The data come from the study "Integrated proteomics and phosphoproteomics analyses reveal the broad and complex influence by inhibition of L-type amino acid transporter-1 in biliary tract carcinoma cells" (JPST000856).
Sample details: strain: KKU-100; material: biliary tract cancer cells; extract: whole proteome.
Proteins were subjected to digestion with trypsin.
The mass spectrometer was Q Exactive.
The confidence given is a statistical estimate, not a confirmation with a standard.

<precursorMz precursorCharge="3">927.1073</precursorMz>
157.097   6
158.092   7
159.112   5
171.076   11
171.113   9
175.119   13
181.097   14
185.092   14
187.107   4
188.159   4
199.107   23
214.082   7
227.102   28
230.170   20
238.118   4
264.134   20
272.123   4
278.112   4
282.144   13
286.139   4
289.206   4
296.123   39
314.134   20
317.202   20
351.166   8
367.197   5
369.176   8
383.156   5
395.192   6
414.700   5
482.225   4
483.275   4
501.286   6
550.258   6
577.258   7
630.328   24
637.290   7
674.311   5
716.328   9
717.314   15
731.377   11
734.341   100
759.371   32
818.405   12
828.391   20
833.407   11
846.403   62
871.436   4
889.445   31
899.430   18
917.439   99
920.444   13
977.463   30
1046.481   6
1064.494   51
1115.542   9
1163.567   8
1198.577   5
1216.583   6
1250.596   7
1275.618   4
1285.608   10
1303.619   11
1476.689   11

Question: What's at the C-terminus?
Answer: Arginine, R.

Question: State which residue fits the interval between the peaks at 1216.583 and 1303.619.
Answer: That is a gap of 87.036, so it matches serine (S) (residue mass 87.032).

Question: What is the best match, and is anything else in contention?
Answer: (tmt)-SPSEESAPTTSPESVSGSVPSSGSSGR (prob. 0.99)

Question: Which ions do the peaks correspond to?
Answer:
157.097 PS-CO internal
158.092 y1-NH3
159.112 SV-CO internal
171.113 PT-CO internal
175.119 y1
181.097 PT-H2O internal
185.092 PS internal
187.107 SV internal
199.107 PT internal
227.102 PE internal
230.170 tag ion
272.123 PSS internal
286.139 TSP internal
289.206 a1
296.123 PSE-H2O internal
314.134 PSE internal
317.202 b1
483.275 b3-H2O
501.286 b3
550.258 y6
630.328 b4
637.290 y7
716.328 y8-H2O
717.314 y8-NH3
731.377 a5
734.341 y8
759.371 b5
818.405 a6
828.391 b6-H2O
833.407 y9
846.403 b6
889.445 a7
899.430 b7-H2O
917.439 b7
920.444 y10
977.463 y11
1046.481 y12-H2O
1064.494 y12
1115.542 b9
1163.567 y13
1198.577 b10-H2O
1216.583 b10
1250.596 y14
1275.618 a11
1285.608 b11-H2O
1303.619 b11
1476.689 y16